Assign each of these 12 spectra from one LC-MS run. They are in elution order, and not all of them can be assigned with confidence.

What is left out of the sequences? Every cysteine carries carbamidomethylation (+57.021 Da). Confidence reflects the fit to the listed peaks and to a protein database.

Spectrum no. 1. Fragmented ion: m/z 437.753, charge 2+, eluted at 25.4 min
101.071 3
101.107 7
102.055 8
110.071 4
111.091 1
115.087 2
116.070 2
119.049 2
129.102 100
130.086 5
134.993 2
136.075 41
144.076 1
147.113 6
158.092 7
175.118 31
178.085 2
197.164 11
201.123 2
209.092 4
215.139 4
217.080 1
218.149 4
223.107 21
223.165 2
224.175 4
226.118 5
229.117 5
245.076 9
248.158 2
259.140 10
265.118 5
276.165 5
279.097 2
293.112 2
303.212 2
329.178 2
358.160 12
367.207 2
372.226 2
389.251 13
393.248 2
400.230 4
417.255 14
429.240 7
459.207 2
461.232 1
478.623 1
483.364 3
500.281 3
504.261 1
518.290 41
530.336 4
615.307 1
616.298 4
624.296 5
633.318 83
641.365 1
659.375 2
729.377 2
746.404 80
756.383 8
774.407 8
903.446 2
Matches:
1) KLDELTR | 0.50
2) KIDEITR | 0.50
These differ only by I and L, which have the same mass.
Assignments for the leading candidate: 101.11 -> a1; 102.06 -> immonium E; 158.09 -> y1-NH3; 175.12 -> y1; 201.12 -> int(LD-CO); 215.14 -> int(LT); 217.08 -> int(DE-CO); 224.18 -> b2-H2O; 229.12 -> int(LD); 245.08 -> int(DE); 259.14 -> y2-NH3; 276.17 -> y2; 358.16 -> int(LDE); 372.23 -> y3-NH3; 389.25 -> y3; 429.24 -> precursor-NH3++; 459.21 -> int(DELT); 500.28 -> y4-H2O; 518.29 -> y4; 615.31 -> y5-H2O; 616.30 -> y5-NH3; 633.32 -> y5; 729.38 -> y6-NH3; 746.40 -> y6

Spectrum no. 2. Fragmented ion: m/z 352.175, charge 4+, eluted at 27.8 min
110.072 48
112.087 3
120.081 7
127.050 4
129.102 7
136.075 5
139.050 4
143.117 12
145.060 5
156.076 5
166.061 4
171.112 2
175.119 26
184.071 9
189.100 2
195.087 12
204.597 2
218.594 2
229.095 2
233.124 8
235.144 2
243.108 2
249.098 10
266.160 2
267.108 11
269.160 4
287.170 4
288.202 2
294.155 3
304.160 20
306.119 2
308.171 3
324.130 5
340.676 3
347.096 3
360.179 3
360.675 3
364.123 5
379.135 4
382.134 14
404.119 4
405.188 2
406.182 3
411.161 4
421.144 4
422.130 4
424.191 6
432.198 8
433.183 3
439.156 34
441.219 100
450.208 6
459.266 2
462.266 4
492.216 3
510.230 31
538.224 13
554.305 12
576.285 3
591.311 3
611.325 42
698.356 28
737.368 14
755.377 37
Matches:
1) DEHGVIGSGIHER | 0.99
Assignments: 110.07 -> immonium H; 112.09 -> immonium R-NH3; 127.05 -> int(GS-H2O); 143.12 -> int(IG-CO); 145.06 -> int(GS); 171.11 -> int(IG); 175.12 -> y1; 195.09 -> int(HG); 249.10 -> int(EH-H2O); 267.11 -> int(EH); 294.16 -> int(HGV); 304.16 -> y2; 306.12 -> int(EHG-H2O); 308.17 -> int(GIH); 324.13 -> int(EHG); 340.68 -> y6-H2O++; 364.12 -> b3-H2O; 382.13 -> b3; 411.16 -> a4; 421.14 -> b4-H2O; 424.19 -> y3-NH3; 439.16 -> b4; 441.22 -> y3; 510.23 -> a5; 538.22 -> b5; 554.31 -> y4; 611.33 -> y5; 698.36 -> y6; 737.37 -> y7-H2O; 755.38 -> y7

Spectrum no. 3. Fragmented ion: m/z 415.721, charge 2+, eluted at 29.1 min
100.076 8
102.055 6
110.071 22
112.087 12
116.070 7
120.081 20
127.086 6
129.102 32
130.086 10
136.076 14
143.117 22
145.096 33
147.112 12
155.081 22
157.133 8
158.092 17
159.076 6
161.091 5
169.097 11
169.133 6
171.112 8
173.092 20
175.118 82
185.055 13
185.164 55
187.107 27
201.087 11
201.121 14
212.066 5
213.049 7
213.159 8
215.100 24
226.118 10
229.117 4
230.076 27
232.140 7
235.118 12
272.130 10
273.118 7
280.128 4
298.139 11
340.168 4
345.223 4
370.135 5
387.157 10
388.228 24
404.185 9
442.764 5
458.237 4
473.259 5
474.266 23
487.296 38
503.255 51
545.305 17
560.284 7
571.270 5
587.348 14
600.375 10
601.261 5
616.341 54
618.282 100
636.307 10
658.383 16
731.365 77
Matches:
1) VDAEAIGR | 0.90
2) VLDVNDR | 0.05
The fragments do not clearly separate these candidates.
Assignments for the leading candidate: 102.06 -> immonium E; 112.09 -> immonium R-NH3; 158.09 -> y1-NH3; 175.12 -> y1; 187.11 -> a2; 215.10 -> b2; 232.14 -> y2; 345.22 -> y3; 545.31 -> y5; 616.34 -> y6; 731.37 -> y7

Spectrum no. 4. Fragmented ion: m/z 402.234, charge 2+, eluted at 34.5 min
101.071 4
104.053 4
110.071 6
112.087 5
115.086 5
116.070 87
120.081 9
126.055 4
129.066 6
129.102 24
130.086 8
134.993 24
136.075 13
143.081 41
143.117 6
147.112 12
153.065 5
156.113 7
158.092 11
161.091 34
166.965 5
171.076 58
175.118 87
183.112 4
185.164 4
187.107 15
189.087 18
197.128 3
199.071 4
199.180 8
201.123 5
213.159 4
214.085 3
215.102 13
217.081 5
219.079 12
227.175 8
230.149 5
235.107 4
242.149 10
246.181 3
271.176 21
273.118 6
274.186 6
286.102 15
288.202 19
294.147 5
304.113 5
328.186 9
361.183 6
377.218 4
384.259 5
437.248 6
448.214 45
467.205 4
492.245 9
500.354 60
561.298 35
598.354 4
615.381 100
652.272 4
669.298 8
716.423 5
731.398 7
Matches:
1) STDVILR | 0.99
Assignments: 112.09 -> immonium R-NH3; 158.09 -> y1-NH3; 161.09 -> a2; 171.08 -> b2-H2O; 175.12 -> y1; 185.16 -> int(VI-CO); 187.11 -> int(DV-CO); 189.09 -> b2; 199.07 -> int(TD-H2O); 199.18 -> int(IL-CO); 213.16 -> int(VI); 215.10 -> int(DV); 217.08 -> int(TD); 227.18 -> int(IL); 271.18 -> y2-NH3; 286.10 -> b3-H2O; 288.20 -> y2; 304.11 -> b3; 328.19 -> int(DVI); 384.26 -> y3-NH3; 500.35 -> y4; 598.35 -> y5-NH3; 615.38 -> y5; 716.42 -> y6
Apparently also in the isolation window: AGLLSADR/2 at m/z 401.72, with 129.07 -> b2; 242.15 -> b3; 361.18 -> y3; 448.21 -> y4; 561.30 -> y5; 731.40 -> y7

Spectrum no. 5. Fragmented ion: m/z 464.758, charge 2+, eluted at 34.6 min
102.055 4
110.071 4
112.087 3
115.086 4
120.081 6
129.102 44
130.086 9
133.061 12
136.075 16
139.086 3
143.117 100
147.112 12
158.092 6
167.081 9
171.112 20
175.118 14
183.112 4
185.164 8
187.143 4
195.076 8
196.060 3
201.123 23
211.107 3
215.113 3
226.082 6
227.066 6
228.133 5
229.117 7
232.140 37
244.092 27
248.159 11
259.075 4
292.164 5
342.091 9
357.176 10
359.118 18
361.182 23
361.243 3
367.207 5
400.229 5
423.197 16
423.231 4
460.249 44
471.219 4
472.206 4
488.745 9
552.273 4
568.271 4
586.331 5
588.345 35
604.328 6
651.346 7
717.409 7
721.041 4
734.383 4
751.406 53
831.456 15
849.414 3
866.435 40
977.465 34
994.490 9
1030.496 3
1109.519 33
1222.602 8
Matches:
1) PNLNEITK | 0.90
Assignments: 102.06 -> immonium E; 129.10 -> y1-H2O; 130.09 -> y1-NH3; 147.11 -> y1; 195.08 -> b2-NH3; 248.16 -> y2; 361.24 -> y3; 568.27 -> b5; 604.33 -> y5; 717.41 -> y6; 831.46 -> y7
Apparently also in the isolation window: AVIDQDYKVEGR/3 at m/z 464.91, with 171.11 -> b2; 175.12 -> y1; 232.14 -> y2; 361.18 -> y3; 460.25 -> y4; 588.35 -> y5; 751.41 -> y6; 866.44 -> y7; 994.49 -> y8; 1109.52 -> y9; 1222.60 -> y10

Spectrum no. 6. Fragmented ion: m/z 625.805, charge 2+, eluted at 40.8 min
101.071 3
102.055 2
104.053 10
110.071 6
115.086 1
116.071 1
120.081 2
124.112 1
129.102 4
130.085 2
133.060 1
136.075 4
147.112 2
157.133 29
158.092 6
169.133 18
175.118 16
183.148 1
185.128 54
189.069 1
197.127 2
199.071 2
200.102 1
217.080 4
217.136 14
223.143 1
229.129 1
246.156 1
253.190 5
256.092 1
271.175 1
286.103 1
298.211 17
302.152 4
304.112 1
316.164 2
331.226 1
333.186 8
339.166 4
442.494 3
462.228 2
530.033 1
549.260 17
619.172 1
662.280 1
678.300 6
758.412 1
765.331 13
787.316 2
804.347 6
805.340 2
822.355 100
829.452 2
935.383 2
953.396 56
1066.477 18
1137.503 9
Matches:
1) LALMGSESESAR | 0.99
Assignments: 102.06 -> immonium E; 104.05 -> immonium M; 157.13 -> a2; 158.09 -> y1-NH3; 175.12 -> y1; 185.13 -> b2; 189.07 -> int(MG); 199.07 -> int(SE-H2O); 217.08 -> int(SE); 229.13 -> y2-NH3; 246.16 -> y2; 286.10 -> int(SES-H2O); 298.21 -> b3; 302.15 -> int(LMG); 304.11 -> int(SES); 333.19 -> y3; 462.23 -> y4; 549.26 -> y5; 678.30 -> y6; 765.33 -> y7; 804.35 -> y8-H2O; 822.36 -> y8; 935.38 -> y9-H2O; 953.40 -> y9; 1066.48 -> y10

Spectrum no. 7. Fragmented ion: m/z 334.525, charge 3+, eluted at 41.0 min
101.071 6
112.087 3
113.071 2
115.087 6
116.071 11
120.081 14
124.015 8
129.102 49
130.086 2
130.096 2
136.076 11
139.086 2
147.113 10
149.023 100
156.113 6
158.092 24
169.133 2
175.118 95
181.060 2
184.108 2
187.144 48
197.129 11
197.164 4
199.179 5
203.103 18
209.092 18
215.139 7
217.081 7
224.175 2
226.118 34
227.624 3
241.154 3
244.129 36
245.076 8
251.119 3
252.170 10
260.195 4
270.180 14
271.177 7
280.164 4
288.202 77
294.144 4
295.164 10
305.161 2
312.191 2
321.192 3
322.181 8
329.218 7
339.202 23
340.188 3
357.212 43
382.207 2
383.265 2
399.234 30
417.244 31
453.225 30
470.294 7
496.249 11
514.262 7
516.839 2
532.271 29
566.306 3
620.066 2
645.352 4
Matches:
1) DKILDEIR | 0.99
Assignments: 112.09 -> immonium R-NH3; 158.09 -> y1-NH3; 175.12 -> y1; 217.08 -> int(DE-CO); 226.12 -> b2-H2O; 244.13 -> b2; 245.08 -> int(DE); 271.18 -> y2-NH3; 288.20 -> y2; 329.22 -> a3; 339.20 -> b3-H2O; 340.19 -> b3-NH3; 357.21 -> b3; 399.23 -> y3-H2O; 417.24 -> y3; 470.29 -> b4; 514.26 -> y4-H2O; 532.27 -> y4; 645.35 -> y5

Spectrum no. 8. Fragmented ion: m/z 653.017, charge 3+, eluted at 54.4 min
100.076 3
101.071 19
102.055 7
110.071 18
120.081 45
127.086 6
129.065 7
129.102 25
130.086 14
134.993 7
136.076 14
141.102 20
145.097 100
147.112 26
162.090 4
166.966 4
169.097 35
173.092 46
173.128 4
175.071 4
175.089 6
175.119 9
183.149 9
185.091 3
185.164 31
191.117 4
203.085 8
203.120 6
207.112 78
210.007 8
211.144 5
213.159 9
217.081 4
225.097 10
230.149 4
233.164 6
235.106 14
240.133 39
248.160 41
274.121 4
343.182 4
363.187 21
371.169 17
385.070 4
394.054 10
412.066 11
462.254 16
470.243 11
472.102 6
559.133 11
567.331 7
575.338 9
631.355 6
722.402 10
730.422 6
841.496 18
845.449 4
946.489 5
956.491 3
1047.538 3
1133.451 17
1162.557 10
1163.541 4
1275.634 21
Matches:
1) IVPAAMVIDTTDENALRK | 0.90
Assignments: 102.06 -> immonium E; 129.10 -> y1-H2O; 130.09 -> y1-NH3; 147.11 -> y1; 185.16 -> a2; 213.16 -> b2; 730.42 -> y6; 845.45 -> y7; 946.49 -> y8; 1047.54 -> y9; 1162.56 -> y10; 1275.63 -> y11

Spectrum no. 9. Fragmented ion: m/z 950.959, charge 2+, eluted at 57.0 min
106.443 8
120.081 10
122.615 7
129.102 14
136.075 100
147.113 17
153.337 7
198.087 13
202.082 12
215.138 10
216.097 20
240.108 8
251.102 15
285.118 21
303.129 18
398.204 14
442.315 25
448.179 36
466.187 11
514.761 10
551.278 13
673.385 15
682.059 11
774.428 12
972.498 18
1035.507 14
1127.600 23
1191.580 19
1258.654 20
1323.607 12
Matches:
1) YSNTLMGVNM[Oxidation]TGENLLK | 0.90
Assignments: 129.10 -> y1-H2O; 136.08 -> immonium Y; 147.11 -> y1; 198.09 -> int(NT-H2O); 202.08 -> int(SN); 215.14 -> int(TL); 216.10 -> int(NT); 251.10 -> b2; 285.12 -> int(SNT-H2O); 303.13 -> int(SNT); 448.18 -> b4-H2O; 466.19 -> b4; 673.39 -> y6; 774.43 -> y7; 1035.51 -> y9; 1127.60 -> y11-CH4SO; 1191.58 -> y11

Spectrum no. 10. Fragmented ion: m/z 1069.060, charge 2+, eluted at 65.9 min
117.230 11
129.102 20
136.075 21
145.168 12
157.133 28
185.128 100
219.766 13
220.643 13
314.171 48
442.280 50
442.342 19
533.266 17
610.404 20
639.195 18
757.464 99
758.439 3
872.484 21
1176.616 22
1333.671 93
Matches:
1) ALELYTLSATSDDFPLKPR | 0.90
Assignments: 136.08 -> immonium Y; 157.13 -> a2; 185.13 -> b2; 314.17 -> b3; 610.40 -> y5; 757.46 -> y6; 872.48 -> y7; 1333.67 -> y12

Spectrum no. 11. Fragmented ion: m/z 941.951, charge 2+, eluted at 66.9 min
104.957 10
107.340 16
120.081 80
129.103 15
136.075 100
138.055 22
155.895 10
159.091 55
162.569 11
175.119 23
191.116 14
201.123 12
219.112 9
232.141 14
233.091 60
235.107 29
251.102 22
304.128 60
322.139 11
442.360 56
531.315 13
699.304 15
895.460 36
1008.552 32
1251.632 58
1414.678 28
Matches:
1) YSAFYNELNSYSLVGR | 0.99
Assignments: 120.08 -> immonium F; 136.08 -> immonium Y; 175.12 -> y1; 191.12 -> int(AF-CO); 201.12 -> int(SL); 219.11 -> int(AF); 232.14 -> y2; 233.09 -> b2-H2O; 251.10 -> b2; 304.13 -> b3-H2O; 322.14 -> b3; 531.32 -> y5; 895.46 -> y8; 1008.55 -> y9; 1251.63 -> y11; 1414.68 -> y12

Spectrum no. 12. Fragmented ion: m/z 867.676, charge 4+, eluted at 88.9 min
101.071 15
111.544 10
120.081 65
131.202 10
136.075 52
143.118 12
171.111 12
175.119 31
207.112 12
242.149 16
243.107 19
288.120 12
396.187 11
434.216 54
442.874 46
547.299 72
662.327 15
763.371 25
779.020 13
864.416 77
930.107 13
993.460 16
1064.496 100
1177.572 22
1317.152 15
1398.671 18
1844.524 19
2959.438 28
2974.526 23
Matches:
1) GLNQAGQNIQNGVSFIQATEGYLAETTDIMQR | 0.90
Assignments: 101.07 -> immonium Q; 120.08 -> immonium F; 136.08 -> immonium Y; 143.12 -> a2; 171.11 -> b2; 175.12 -> y1; 242.15 -> int(IQ); 243.11 -> int(NQ); 396.19 -> b4-NH3; 434.22 -> y3; 547.30 -> y4; 662.33 -> y5; 763.37 -> y6; 864.42 -> y7; 993.46 -> y8; 1064.50 -> y9; 1177.57 -> y10

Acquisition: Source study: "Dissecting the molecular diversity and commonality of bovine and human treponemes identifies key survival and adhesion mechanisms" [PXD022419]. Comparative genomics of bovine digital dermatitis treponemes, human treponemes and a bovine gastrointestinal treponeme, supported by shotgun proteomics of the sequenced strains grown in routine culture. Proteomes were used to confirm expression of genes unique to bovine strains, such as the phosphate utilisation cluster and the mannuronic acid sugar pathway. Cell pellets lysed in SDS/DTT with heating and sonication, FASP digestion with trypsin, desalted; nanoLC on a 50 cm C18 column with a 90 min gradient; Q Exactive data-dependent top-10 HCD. Experimental condition: material: cell pellet. Protease used: trypsin. Instrument for these spectra: Q Exactive.